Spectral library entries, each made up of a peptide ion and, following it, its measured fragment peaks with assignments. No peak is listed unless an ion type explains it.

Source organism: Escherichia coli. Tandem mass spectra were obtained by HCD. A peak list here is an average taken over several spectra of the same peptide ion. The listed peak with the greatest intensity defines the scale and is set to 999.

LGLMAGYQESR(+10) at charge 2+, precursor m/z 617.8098
101.071 326 imm Q
102.055 202 imm E
104.053 324 imm M
136.075 717 imm Y
143.118 216 a2
171.113 397 b2
185.127 580 y1
272.159 500 y2
284.196 290 b3
302.152 124 int. GLM
415.235 96 b4
529.259 185 y4
692.323 229 y5
749.343 810 y6
820.380 999 y7
951.421 493 y8
1121.526 176 y10
How sure: secure, 99%

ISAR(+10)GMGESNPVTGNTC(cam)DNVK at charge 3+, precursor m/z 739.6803
104.053 160 imm M
129.102 111 y1-H2O
147.112 143 y1
246.090 248 int. GMG
256.092 113 int. GES-H2O
274.102 224 int. GES
298.175 179 int. PVT
299.134 122 int. SNP
360.223 149 y3
375.132 163 int. GMGE
390.107 125 int. C(cam)DN
602.782 125 y11++
635.279 200 y5
736.327 229 y6
850.370 132 y7
907.391 665 y8
1008.438 763 y9
1107.503 116 y10
1187.535 102 y11-NH3
1204.559 999 y11
1779.755 246 y17
How sure: secure, 99%

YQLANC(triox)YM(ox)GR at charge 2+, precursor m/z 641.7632
136.076 999 imm Y
157.134 60 int. LA-CO
158.093 41 y1-NH3
175.119 246 y1
185.129 26 int. LA
214.154 17 int. QL-CO
215.114 29 y2-NH3
232.141 604 y2
242.150 19 int. QL
264.134 31 a2
275.103 151 b2-NH3
292.129 594 b2
299.170 26 int. LAN
313.188 19 int. QLA
315.177 398 y3-CH4SO
361.165 26 y3-H2O
379.176 556 y3
388.191 25 b3-NH3
405.212 109 b3
459.228 17 b4-NH3
478.241 290 y4-CH4SO
542.239 375 y4
573.270 16 b5-NH3
629.234 20 y5-CH4SO
693.234 72 y5
790.252 21 y6-NH3
814.317 17 y7-CH4SO
861.287 22 y7-NH3
878.306 18 y7
927.403 23 y8-CH4SO
991.398 25 y8
How sure: secure, 99%